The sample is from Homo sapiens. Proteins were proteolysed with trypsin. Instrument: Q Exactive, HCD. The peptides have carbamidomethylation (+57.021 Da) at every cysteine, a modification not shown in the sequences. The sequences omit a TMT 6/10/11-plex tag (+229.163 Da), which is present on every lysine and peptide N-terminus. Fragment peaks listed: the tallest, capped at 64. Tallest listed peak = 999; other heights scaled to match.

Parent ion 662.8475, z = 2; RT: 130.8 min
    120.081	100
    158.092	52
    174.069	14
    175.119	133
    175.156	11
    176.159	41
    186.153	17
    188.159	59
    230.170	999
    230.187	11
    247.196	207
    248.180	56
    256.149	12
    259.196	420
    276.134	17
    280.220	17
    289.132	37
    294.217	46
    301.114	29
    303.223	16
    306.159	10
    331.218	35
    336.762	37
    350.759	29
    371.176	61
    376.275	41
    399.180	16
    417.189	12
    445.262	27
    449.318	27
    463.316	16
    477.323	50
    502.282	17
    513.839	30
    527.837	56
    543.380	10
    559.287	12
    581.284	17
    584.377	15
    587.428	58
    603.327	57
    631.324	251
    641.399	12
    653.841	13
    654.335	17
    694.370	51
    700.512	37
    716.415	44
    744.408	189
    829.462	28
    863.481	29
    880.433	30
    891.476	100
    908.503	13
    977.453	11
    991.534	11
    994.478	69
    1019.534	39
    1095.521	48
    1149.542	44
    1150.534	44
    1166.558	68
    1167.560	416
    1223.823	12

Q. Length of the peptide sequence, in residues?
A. It has 9 residues.

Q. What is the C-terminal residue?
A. Arginine, written R.

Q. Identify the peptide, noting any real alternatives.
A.
- TNGEIFQMR - 99%

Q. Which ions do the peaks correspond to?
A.
Imm-F	120.081
y1-17	158.092
y1	175.119
tag ion	230.170
y2-17	289.132
internal NGE	301.114
a1	303.223
y2	306.159
b1	331.218
y3-17	417.189
b2	445.262
b3	502.282
y4	581.284
a4	603.327
b4	631.324
precursor-18(2+)	653.841
precursor-17(2+)	654.335
y5	694.370
a5	716.415
b5	744.408
a6	863.481
y7	880.433
b6	891.476
y8-17	977.453
a7	991.534
y8	994.478
b7	1019.534

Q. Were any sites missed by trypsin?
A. No, none.

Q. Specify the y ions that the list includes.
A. y1, y2, y4, y5, y7 and y8.

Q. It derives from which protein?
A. Annexin A10 (ANXA10, Q9UJ72), residues 120 to 128.

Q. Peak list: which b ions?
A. b1, b2, b3, b4, b5, b6 and b7.